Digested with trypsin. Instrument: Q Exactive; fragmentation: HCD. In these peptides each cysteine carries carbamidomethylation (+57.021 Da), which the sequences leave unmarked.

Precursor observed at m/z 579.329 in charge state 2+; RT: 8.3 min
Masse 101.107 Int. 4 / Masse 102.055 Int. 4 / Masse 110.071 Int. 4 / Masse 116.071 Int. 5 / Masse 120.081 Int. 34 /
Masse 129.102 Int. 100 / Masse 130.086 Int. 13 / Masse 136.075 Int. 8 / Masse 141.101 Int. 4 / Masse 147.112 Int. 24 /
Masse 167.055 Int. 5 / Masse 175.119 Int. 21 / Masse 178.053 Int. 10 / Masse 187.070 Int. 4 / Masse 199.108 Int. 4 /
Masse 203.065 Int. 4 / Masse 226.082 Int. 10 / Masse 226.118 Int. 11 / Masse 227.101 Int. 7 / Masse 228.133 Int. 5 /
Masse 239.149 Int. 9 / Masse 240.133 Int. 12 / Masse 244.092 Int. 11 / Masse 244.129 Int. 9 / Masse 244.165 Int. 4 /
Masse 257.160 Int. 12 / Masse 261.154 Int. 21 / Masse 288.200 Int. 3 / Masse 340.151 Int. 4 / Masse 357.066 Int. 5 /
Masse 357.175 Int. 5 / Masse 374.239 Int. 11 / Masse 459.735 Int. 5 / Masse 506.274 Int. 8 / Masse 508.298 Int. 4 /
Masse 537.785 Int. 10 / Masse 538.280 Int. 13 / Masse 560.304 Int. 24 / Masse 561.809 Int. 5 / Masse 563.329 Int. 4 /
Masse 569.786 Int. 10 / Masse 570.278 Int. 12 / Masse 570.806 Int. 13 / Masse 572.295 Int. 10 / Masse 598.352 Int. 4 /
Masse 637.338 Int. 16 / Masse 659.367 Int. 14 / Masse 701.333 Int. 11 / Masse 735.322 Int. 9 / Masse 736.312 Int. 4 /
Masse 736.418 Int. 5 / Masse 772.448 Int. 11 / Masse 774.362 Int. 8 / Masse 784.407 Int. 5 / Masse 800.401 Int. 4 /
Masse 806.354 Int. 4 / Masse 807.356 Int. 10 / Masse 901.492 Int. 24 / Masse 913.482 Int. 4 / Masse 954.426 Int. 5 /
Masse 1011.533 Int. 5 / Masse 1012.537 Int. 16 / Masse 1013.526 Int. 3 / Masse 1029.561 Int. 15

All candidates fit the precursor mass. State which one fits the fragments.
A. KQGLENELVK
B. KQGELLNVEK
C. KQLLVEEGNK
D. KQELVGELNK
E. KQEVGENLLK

D, i.e. KQELVGELNK.

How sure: almost certain, 99%
Fragment annotation: y1 = 147.112, y2 = 261.154, y3 = 374.239, y5 = 560.304, y6 = 659.367, y7 = 772.448, y8 = 901.492, y9 = 1029.561, b2 = 257.160, b5 = 598.352, b7 = 784.407, b9 = 1011.533, b9^2 = 506.274, y1-18 = 129.102, y1-17 = 130.086, y2-17 = 244.129, y9-17 = 1012.537, b2-18 = 239.149, b2-17 = 240.133, a1 = 101.107, precursor-17^2 = 570.806, internal-ELN = 357.175, immonium E = 102.055